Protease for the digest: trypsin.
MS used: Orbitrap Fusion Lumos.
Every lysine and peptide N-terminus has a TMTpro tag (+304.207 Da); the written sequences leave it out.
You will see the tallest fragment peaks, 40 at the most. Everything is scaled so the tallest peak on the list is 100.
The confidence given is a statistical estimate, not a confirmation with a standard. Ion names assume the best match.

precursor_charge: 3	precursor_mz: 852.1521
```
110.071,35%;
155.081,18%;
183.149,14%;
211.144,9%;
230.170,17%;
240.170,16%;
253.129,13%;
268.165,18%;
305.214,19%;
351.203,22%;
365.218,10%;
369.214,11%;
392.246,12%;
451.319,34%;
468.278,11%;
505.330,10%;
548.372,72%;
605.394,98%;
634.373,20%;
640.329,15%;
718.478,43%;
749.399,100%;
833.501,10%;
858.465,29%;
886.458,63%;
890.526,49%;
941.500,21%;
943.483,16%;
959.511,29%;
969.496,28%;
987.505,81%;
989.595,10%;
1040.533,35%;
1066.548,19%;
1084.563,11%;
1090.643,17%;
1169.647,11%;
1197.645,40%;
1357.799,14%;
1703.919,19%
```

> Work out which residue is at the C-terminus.
Lysine [K].

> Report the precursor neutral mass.
2553.434 Da, from (m/z − 1.00728) × 3.

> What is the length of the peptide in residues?
Its length is 19 residues.

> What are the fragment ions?
451.319 [y1] | 548.372 [y2] | 605.394 [y3] | 718.478 [y4] | 833.501 [y5] | 890.526 [y6] | 989.595 [y7] | 1090.643 [y8] | 1357.799 [y11] | 392.246 [b1] | 505.330 [b2] | 634.373 [b3] | 749.399 [b4] | 886.458 [b5] | 987.505 [b6] | 1084.563 [b7] | 1197.645 [b8] | 969.496 [b6-H2O] | 1066.548 [b7-H2O] | 1703.919 [b14-H2O] | 858.465 [a5] | 959.511 [a6] | 1169.647 [a8] | 155.081 [int. PG] | 183.149 [int. PL-CO] | 211.144 [int. PL] | 268.165 [int. LPG] | 365.218 [int. PLPG] | 369.214 [int. PGIT] | 468.278 [int. PGITV] | 110.071 [imm H] | 305.214 [cleaved tag]

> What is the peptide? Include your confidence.
SLEDHTPLPGITVGDIGPK
Confidence: confident

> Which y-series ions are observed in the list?
y1, y2, y3, y4, y5, y6, y7, y8 and y11.

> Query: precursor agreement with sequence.
The mass error is +1.8 ppm, as the calculated m/z is 852.1506.

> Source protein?
Peroxisomal acyl-coenzyme A oxidase 2 (Acox2, Q9QXD1), residues 226 to 244.